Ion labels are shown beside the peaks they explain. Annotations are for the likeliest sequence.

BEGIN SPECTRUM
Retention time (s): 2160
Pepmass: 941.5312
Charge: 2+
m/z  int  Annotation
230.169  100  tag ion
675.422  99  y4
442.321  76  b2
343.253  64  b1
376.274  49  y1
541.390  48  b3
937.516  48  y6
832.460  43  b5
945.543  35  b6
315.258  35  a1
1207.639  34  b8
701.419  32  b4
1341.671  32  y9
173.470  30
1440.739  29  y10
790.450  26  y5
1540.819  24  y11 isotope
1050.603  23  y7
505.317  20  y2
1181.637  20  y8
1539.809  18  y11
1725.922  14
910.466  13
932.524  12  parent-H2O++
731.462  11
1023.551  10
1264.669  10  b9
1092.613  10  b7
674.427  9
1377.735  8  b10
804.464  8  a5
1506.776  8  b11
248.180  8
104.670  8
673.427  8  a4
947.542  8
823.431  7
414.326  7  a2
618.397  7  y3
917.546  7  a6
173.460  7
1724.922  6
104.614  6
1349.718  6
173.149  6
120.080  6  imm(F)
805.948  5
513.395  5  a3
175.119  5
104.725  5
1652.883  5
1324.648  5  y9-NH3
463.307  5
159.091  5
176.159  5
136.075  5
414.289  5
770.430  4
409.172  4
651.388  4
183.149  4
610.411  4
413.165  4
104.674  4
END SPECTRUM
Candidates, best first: {"(tmt)-IVVC(cam)MIFDGLEK(tmt)": "99%"}
Chemical formula: C80[13C]8H146N16[15N]2O22S2
Theoretical neutral mass: 1881.0510 Da
Mass error: -1.7 ppm
Intensity explained: 81%
Bond coverage: 11 of 11
Protein match: Chitin synthase (CTHT_0051660, G0SDG1)
Position in protein: 251-262
Observed mass: 1881.048 Da

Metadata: The sample was obtained from Thermochaetoides thermophila. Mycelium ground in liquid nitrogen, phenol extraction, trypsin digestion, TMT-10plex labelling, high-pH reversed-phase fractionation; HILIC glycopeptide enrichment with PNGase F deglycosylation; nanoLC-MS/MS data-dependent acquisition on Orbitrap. Conditions of this sample: strain: CGMCC 3.17990; material: mycelium; medium: CCM medium; time: 3 days growth; temperature: 30, 50 and 55 °C mixed in one TMT set; fraction: 1. The peptides come from proteins digested with trypsin. Spectra from Q Exactive Plus, fragmentation method HCD.